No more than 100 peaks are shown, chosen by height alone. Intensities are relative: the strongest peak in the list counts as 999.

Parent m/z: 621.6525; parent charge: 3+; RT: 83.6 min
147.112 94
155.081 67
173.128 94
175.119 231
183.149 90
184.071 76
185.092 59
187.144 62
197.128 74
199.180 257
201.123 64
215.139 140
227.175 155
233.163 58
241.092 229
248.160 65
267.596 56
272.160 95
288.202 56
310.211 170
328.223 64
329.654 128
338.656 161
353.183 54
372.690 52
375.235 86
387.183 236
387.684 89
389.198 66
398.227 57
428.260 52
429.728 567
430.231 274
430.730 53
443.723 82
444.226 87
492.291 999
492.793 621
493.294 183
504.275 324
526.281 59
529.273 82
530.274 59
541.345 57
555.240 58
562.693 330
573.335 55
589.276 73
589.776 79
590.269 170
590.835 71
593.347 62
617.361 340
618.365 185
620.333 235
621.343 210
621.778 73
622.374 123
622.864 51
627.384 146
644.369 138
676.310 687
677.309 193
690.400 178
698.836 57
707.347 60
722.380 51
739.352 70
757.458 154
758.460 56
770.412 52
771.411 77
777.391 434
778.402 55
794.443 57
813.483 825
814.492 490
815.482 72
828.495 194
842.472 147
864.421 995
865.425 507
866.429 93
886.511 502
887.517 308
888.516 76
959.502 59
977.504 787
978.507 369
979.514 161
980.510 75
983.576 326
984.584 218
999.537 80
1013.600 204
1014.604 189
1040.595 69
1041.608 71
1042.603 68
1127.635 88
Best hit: SGLRDM[+15.9949]PLLSC[+57.0215]LESLR
Estimated probability: 99%
Molecular formula: C77H135N23O26S2 | Matched intensity: 36% | Observed mass: 1861.936 Da | Residues the ladder does not order: S1-D5
Fragment matches:
y1 175.119
y2 288.202
b6-H2O^2 329.654
b6^2 338.656
y3 375.235
b7^2 387.183
b7^2 iso1 387.684
y6^2 389.198
b8^2 443.723
b8^2 iso1 444.226
y4 504.275
b5 529.273
b5 iso1 530.274
y5 617.361
y5 iso1 618.365
b6 676.310
b6 iso1 677.309
y6 777.391
y7 864.421
y7 iso1 865.425
y7 iso2 866.429
y8-H2O 959.502
y8 977.504
y8 iso1 978.507
y8 iso2 979.514
y8 iso3 980.510
b9 999.537

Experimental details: The sample was prepared from Homo sapiens. Conditions of this sample: strain: NB4; material: cells; medium: RPMI-1640; method: label-free nanoLC-MS/MS, Q Exactive, Top10 HCD. Peptides were generated by digestion with trypsin. Which fragmentation method? HCD.